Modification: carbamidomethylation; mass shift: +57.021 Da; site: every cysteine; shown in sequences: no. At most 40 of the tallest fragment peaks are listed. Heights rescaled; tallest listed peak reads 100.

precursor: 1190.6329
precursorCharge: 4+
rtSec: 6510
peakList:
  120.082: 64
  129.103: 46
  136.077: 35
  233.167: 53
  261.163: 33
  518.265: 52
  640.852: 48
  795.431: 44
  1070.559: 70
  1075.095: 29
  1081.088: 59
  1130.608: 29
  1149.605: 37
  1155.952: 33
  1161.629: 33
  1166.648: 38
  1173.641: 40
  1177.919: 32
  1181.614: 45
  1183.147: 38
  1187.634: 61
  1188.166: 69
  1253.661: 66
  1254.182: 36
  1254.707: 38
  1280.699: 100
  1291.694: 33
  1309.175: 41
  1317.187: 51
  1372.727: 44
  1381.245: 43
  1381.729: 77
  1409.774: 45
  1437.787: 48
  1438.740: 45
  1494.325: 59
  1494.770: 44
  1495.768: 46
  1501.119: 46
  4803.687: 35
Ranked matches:
#1 FLEQQNQVLQTKWELLQQMNVGTRPINLEPIFQGYIDSLK | 90%
Theoretical neutral mass: 4758.4843 Da | Protein match: Keratin, type II cytoskeletal 2 epidermal (KRT2, P35908) | Organism: Homo sapiens | Neutral mass: 4758.502 Da
Explained peaks: 120.08: immonium F, 129.10: y1-H2O, 136.08: immonium Y, 233.17: a2, 261.16: b2, 518.27: b4, 640.85: y11^2+, 795.43: y7, 1070.56: y9, 1081.09: y19^2+, 1130.61: y20^2+, 1187.63: y21^2+, 1280.70: y11, 1317.19: y23^2+, 1372.73: y24-NH3^2+, 1381.25: y24^2+, 1437.79: y25^2+, 1494.33: y26^2+

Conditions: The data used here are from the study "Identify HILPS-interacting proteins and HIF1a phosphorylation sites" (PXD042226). The sample was taken from Homo sapiens. Sample conditions: material: RNA pull-down eluate; treatment: bait: biotinylated sense HILPS RNA. The proteins were cleaved with trypsin. The measurements used Q Exactive as the mass spectrometer and HCD for fragmentation.